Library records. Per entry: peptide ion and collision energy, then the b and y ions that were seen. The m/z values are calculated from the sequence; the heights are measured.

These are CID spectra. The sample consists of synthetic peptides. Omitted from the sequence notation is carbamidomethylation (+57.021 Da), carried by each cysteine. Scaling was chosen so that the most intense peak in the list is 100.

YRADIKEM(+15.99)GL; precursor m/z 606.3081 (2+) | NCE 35
320.172 11 b2
336.159 11 y3
438.732 11 b7^2
446.726 11 y8^2
465.201 6 y4
506.236 100 b4
512.250 28 b8^2
540.761 28 b9^2
593.296 17 y5
619.320 33 b5
706.380 56 y6
747.415 50 b6
876.457 28 b7
892.444 11 y8

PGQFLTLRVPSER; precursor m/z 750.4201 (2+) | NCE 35
283.140 25 b3
304.162 5 y2
372.212 3 y6^2
391.194 3 y3
428.754 11 y7^2
430.208 17 b4
457.266 24 b8^2
479.277 6 y8^2
488.246 63 y4
506.801 3 b9^2
535.819 6 y9^2
543.293 12 b5
555.327 3 b10^2
587.315 51 y5
598.843 4 b11^2
609.354 18 y10^2
644.340 11 b6
663.364 9 b12^2
673.383 13 y11^2
701.894 15 y12^2
743.416 2 y6
757.424 7 b7
856.500 10 y7
913.525 49 b8
957.548 7 y8
1012.594 43 b9
1070.632 4 y9
1109.647 2 b10
1196.679 8 b11
1325.721 100 b12

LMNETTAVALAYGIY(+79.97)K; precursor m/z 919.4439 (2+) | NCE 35
359.175 6 b3
390.142 22 y2
488.217 6 b4
489.738 2 y8^2
503.227 6 y3
539.273 2 y9^2
560.248 42 y4
589.265 4 b5
625.315 21 y11^2
690.313 6 b6
723.311 54 y5
740.360 3 y13^2
761.350 9 b7
794.348 61 y6
797.382 12 y14^2
860.418 24 b8
862.902 8 y15^2
907.432 41 y7
931.455 8 b9
978.470 100 y8
1044.539 16 b10
1077.538 48 y9
1115.577 21 b11
1148.575 32 y10
1249.623 25 y11
1278.640 15 b12
1335.661 5 b13
1350.671 19 y12
1448.745 7 b14
1479.713 4 y13
1593.756 6 y14
1691.775 2 b15

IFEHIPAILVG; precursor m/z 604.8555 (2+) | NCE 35
288.192 3 y3
401.276 5 y4
461.263 4 b8^2
517.805 44 b9^2
527.261 1 b4
548.313 1 y10^2
567.340 100 b10^2
569.366 8 y6
640.345 2 b5
808.435 1 b7
921.519 12 b8
1034.603 19 b9

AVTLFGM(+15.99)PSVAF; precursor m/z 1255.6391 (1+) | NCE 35
520.277 23 y5
532.313 3 b5
589.334 4 b6
667.312 7 y6
724.333 11 y7
736.370 71 b7
833.423 4 b8
871.402 15 y8
920.455 15 b9
984.486 16 y9
1019.523 97 b10
1085.534 17 y10
1090.560 100 b11

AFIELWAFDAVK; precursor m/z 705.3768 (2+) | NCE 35
219.113 5 b2
246.181 6 y2
317.218 4 y3
332.197 11 b3
418.719 1 y7^2
432.245 50 y4
461.239 16 b4
475.261 2 y8^2
539.782 6 y9^2
574.324 53 b5
579.314 30 y5
596.324 23 y10^2
650.351 42 y6
669.858 4 y11^2
760.403 31 b6
831.440 23 b7
836.430 100 y7
949.514 40 y8
978.508 39 b8
1078.557 34 y9
1093.535 8 b9
1164.572 13 b10
1191.641 25 y10
1263.641 31 b11

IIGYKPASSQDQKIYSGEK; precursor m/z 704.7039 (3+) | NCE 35
227.175 2 b2
284.197 2 b3
333.177 1 y3
420.209 5 y4
447.260 3 b4
476.759 5 y8^2
534.272 3 y9^2
575.355 3 b5
580.801 1 b11^2
583.272 8 y5
598.301 3 y10^2
641.817 3 y11^2
644.830 2 b12^2
672.408 5 b6
685.333 3 y12^2
696.356 32 y6
720.852 2 y13^2
743.445 1 b7
765.420 4 b14^2
769.378 60 y14^2
824.451 7 y7
830.477 2 b8
833.426 15 y15^2
846.951 3 b15^2
890.467 2 b16^2
914.957 7 y16^2
917.509 2 b9
918.978 2 b17^2
943.468 100 y17^2
952.510 4 y8
983.499 6 b18^2
1000.010 8 y18^2
1045.568 1 b10
1067.537 3 y9
1160.595 9 b11
1288.653 1 b12
1537.749 2 y14

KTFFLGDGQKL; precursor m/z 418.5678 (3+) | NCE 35
132.102 13 y1
189.113 2 b3^2
223.142 6 y4^2
230.150 4 b2
260.197 6 y2
262.647 5 b4^2
280.656 29 y5^2
309.166 66 y6^2
319.189 51 b5^2
347.700 48 b6^2
365.708 13 y7^2
377.218 12 b3
388.255 8 y3
405.213 30 b7^2
433.724 11 b8^2
439.243 8 y8^2
445.277 44 y4
497.753 7 b9^2
512.777 4 y9^2
524.287 100 b4
560.304 41 y5
561.801 74 b10^2
563.301 8 y10^2
617.325 80 y6
637.371 67 b5
694.392 14 b6
730.409 1 y7
809.419 3 b7
994.499 3 b9

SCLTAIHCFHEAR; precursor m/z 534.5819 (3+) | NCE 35
246.156 3 y2
248.070 11 b2
361.154 3 b3
375.199 1 y3
410.182 2 y6^2
462.202 50 b4
478.711 10 y7^2
512.258 3 y4
570.772 14 y9^2
621.296 62 y10^2
677.838 100 y11^2
678.795 13 b11^2
757.853 2 y12^2
819.357 3 y6

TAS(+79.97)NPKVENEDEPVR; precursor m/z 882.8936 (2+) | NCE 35
371.240 20 y3
454.133 2 b4
500.283 57 y4
607.804 10 y10^2
615.310 7 y5
656.331 16 y11^2
679.281 2 b6
697.777 1 b12^2
713.352 100 y12^2
744.352 4 y6
778.349 3 b7
796.851 32 y13^2
858.395 19 y7
907.392 2 b8
987.438 21 y8
1021.435 2 b9
1086.506 16 y9
1150.478 3 b10
1214.601 2 y10
1265.505 19 b11
1311.654 26 y11
1394.547 5 b12
1425.697 4 y12
1590.668 3 b14